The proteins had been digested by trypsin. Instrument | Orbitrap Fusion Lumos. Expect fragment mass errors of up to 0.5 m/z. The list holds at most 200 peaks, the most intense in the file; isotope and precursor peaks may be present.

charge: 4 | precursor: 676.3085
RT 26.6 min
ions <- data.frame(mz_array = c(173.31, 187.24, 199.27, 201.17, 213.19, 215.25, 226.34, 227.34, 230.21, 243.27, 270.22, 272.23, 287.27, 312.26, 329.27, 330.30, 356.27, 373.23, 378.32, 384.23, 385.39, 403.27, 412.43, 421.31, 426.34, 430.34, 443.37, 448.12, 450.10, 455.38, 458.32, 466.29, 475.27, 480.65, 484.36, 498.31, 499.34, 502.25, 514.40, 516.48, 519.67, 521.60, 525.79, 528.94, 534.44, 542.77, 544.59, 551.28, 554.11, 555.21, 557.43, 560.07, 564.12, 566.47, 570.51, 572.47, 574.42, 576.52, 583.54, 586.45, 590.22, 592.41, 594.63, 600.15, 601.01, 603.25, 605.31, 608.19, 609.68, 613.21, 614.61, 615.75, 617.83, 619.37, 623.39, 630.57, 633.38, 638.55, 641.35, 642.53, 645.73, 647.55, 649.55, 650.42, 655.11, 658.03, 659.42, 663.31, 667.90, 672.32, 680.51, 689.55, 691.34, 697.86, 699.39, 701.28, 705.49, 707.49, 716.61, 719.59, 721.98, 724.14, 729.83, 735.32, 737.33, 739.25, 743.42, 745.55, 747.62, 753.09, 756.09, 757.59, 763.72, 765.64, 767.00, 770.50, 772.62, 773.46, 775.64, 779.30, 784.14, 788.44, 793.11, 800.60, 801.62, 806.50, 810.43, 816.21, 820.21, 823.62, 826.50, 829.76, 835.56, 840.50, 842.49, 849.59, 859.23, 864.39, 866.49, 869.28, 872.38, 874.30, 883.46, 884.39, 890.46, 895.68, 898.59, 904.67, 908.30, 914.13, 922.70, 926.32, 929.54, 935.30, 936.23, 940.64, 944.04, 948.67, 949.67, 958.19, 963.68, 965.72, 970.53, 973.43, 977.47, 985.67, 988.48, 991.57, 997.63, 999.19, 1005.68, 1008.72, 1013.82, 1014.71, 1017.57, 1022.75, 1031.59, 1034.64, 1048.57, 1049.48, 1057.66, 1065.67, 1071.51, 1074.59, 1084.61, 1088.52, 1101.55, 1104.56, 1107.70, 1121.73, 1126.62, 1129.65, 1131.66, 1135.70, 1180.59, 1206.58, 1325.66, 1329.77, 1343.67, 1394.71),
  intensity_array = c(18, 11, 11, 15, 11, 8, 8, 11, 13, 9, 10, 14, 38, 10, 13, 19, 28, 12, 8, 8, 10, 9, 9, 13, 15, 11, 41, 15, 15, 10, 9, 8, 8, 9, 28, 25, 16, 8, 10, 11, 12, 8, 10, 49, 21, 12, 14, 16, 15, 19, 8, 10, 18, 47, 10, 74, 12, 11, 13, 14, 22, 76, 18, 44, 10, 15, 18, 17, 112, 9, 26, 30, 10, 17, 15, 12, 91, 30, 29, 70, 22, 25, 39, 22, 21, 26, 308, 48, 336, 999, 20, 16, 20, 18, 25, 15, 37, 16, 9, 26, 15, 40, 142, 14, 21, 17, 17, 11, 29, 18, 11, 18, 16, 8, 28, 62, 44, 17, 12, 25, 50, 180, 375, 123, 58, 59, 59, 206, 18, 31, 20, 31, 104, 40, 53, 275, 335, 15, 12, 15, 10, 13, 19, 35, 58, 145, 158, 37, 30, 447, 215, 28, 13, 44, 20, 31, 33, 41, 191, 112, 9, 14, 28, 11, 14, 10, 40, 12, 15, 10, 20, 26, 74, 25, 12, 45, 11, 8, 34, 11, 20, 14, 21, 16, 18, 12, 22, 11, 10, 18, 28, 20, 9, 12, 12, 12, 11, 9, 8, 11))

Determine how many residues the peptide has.
It has 23 residues.

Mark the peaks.
287.27 = y3, 443.37 = y4, 498.31 = b4-H2O, 633.38 = b16-H2O 3+ or b16-NH3 3+, 641.35 = y6-H2O, 659.42 = y6, 680.51 = b11 2+, 729.83 = y13 2+ or y19 3+, 770.50 = y7-H2O, 788.44 = y7, 842.49 = y8-NH3, 922.70 = b15 2+, 958.19 = b16 2+, 970.53 = y9-H2O, 988.48 = y9, 1022.75 = b17 2+, 1071.51 = b9-NH3, 1101.55 = y10

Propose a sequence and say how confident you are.
QEEETREADRDIELEAESERPGN
How sure: 0.99
Other contenders: none

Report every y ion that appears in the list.
y3, y4, y6, y7, y9 and y10.

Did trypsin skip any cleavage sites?
After R6 and R10; 2 in total.